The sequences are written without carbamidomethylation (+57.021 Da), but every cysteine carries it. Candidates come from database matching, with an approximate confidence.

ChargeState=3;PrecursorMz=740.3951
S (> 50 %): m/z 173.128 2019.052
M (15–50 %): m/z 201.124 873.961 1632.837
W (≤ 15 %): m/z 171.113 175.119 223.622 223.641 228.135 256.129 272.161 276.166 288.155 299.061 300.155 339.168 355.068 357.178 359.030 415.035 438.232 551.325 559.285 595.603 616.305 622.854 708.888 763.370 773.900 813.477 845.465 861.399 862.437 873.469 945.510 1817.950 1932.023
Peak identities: 175.12 (y1 +R) | 276.17 (y2 +T) | 559.29 (y5 +PGE) | 616.31 (y6 +G) | 763.37 (y7 +F) | 862.44 (y8 +V) | 622.85 (y11++ +RII) | 708.89 (y13++ +GD) | 1632.84 (y15 +SE) | 873.47 (y16++ +L) | 1932.02 (y18 +SV) | 2019.05 (y19 +S) | 201.12 (b2 +TV) | 288.16 (b3 +S) | 357.18 (b4-H2O) | 173.13 (a2)
Likeliest peptide: TVSSVLSEGDRIIVFGPGETR [0.99]
Modified residues: none
Theoretical neutral mass: 2218.1594 Da
Explained intensity: 82%
Cleavages seen: 12 of 20
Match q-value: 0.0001
Source protein: Protein pelota homolog (pelA, A0A060HN38)
Residues: 222-242
Organism: Nitrososphaera viennensis
Order taken from the database: T1-V2, S4-V5, S7-E8, G9-D10, R11-I13, P17-E19

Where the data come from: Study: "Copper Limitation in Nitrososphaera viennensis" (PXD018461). Source organism: Nitrososphaera viennensis EN76. The study examines how the soil ammonia-oxidizing archaeon Nitrososphaera viennensis responds to copper limitation induced by the chelator TETA. Transcriptomics compared copper-limited and copper-replete cultures. Proteomics covered only two copper-limited cultures harvested on day 13, with no control proteomes. Experimental condition: strain: EN76; material: cells; treatment: copper limitation (TETA chelator); time: 13 days; extract: TRIzol protein extract. Digestion protease: trypsin. The measurements were made on Q Exactive Plus. Multiply charged fragments may be listed at their singly charged m/z, since the data were charge-deconvoluted.